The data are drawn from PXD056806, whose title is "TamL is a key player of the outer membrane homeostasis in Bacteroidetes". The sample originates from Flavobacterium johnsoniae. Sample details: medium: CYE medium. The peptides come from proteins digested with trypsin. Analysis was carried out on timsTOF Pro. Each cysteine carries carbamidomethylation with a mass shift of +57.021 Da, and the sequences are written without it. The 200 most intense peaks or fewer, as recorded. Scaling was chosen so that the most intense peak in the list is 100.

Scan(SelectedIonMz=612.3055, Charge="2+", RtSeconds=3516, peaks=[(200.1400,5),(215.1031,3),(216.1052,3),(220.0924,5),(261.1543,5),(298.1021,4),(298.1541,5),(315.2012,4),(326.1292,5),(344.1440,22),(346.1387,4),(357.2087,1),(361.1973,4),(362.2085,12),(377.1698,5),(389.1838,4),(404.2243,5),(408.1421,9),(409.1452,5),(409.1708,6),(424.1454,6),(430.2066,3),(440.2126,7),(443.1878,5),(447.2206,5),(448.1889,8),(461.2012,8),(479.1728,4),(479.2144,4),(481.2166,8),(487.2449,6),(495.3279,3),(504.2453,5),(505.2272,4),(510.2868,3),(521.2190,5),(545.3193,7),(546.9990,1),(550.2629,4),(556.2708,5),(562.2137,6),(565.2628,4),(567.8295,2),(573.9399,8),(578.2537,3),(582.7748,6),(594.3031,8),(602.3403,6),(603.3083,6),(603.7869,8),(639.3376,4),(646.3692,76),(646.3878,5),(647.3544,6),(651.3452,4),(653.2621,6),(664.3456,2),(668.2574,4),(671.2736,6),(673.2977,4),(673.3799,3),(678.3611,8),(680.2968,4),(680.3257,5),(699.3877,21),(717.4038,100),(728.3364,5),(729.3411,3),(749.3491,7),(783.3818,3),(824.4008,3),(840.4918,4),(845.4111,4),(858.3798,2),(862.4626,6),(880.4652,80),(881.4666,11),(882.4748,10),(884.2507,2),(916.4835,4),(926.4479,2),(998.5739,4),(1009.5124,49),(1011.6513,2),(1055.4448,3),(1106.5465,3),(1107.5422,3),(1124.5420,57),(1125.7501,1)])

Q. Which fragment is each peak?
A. y2 +WR (361.1973), y4 +AL (545.3193), y5 +T (646.3692), y6 +A (717.4038), y7 +Y (880.4652), y8 +E (1009.5124), y9 +D (1124.5420), b2 +VD (215.1031), b3 +E (344.1440), b5 +YA (578.2537), y6-H2O (699.3877), y7-H2O (862.4626), y9-H2O (1106.5465), b3-H2O (326.1292), b8-H2O (845.4111), p-H2O^2 (603.3083), p-NH3^2 (603.7869), int DEY (408.1421), int DEY iso1 (409.1452), y7 iso1 (881.4666), y7 iso2 (882.4748), y9-H2O iso1 (1107.5422)

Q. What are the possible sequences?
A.
1. VDEYATALWR 99%

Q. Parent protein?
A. Starch-binding associating with outer membrane (SAMN05444388_10230, A0A1M5IBU1), residues 86 to 95.

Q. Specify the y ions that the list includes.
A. y2, y4, y5, y6, y7, y8 and y9.

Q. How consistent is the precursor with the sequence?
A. The calculated m/z comes out at 612.3064, for an error of -1.5 ppm.

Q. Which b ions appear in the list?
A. b2, b3 and b5.